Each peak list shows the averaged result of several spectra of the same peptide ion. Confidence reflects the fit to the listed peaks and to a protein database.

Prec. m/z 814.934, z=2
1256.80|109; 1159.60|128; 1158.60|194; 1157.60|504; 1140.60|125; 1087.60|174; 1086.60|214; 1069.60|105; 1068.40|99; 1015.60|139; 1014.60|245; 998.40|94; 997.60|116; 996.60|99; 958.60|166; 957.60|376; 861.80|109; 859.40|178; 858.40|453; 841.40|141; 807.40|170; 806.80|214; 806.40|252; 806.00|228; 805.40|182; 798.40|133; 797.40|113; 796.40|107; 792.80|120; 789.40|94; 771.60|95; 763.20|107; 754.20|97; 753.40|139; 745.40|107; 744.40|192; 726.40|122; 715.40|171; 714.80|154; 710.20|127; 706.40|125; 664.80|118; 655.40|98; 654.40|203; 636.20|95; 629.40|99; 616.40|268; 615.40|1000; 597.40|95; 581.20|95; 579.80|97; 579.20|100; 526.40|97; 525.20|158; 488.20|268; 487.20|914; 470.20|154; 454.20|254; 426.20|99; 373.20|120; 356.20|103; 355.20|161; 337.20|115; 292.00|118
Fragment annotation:
* 487.20 = y4
* 615.40 = y5 +K
* 744.40 = y6 +E
* 858.40 = y7 +N
* 957.60 = y8 +V
* 1086.60 = y9 +E
* 1157.60 = y10 +A
* 1256.80 = y11 +V
* 373.20 = b4
* 1014.60 = b10
* 597.40 = y5-H2O
* 726.40 = y6-H2O
* 841.40 = y7-NH3
* 1069.60 = y9-NH3
* 1140.60 = y10-NH3
* 355.20 = b4-H2O
* 454.20 = b5-H2O
* 654.40 = b7-H2O
* 753.40 = b8-H2O
* 996.60 = b10-H2O
* 997.60 = b10-NH3
* 806.00 = parent-H2O^2
* 488.20 = y4 iso1
* 616.40 = y5 iso1
* 655.40 = b7-H2O iso1
* 745.40 = y6 iso1
* 859.40 = y7 iso1
* 958.60 = y8 iso1
* 998.40 = b10-NH3 iso1
* 1015.60 = b10 iso1
* 1087.60 = y9 iso1
* 1158.60 = y10 iso1
Peptide call: SITAVAEVNEKPNTR
Chance of being right: 99%
Competing matches: n/a
Molecular formula: C68H117N21O25; Species: Danio rerio

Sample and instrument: Source organism: Danio rerio. Note that fragmentation was by CID. The fragment scans are low resolution (about ±0.5 m/z).